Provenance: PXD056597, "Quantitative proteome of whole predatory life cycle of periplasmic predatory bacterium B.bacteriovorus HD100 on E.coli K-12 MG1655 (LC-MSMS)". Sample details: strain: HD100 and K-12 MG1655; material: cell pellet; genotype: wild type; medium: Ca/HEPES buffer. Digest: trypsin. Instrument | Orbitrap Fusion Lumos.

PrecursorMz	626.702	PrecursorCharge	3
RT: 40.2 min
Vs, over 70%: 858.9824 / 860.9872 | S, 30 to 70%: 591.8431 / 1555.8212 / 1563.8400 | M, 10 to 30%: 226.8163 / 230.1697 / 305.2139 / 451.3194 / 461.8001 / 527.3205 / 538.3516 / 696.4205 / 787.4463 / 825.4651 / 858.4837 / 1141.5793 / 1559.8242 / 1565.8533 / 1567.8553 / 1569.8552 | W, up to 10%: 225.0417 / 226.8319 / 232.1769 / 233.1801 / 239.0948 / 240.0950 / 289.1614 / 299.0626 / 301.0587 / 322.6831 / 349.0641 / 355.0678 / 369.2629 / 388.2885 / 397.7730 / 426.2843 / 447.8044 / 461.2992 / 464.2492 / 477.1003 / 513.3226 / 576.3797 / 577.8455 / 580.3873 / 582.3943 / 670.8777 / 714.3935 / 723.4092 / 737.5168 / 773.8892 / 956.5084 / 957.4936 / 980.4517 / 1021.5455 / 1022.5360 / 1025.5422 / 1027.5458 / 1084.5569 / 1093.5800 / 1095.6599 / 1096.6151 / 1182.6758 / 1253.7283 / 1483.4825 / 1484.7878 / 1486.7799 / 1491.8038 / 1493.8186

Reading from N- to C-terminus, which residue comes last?
Lysine [K].

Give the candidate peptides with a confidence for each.
[+304.2071]-K[+304.2071]GGAMEASSK[+304.2071] 99%

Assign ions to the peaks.
y1+	451.3194
y2+	538.3516
y4+	696.4205
y5+	825.4651
y6+	956.5084
y7+	1027.5458
y8+	1084.5569
y9+	1141.5793
b1+	737.5168
b1++	369.2629
b2++	397.7730
b3++	426.2843
b4++	461.8001
b5++	527.3205
b6+	1182.6758
b6++	591.8431
b7+	1253.7283
b8++	670.8777
b9++	714.3935
tag ion	305.2139

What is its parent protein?
DUF4286 domain-containing protein (Bd0698, Q6MPZ0), residues 45 to 54.

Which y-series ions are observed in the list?
y1, y2, y4, y5, y6, y7, y8 and y9.

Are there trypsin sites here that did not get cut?
Missed cleavages: 1; C-terminal to K1.

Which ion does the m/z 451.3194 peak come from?
m/z 451.3194 is y1+: the last residue (K), charge 1+.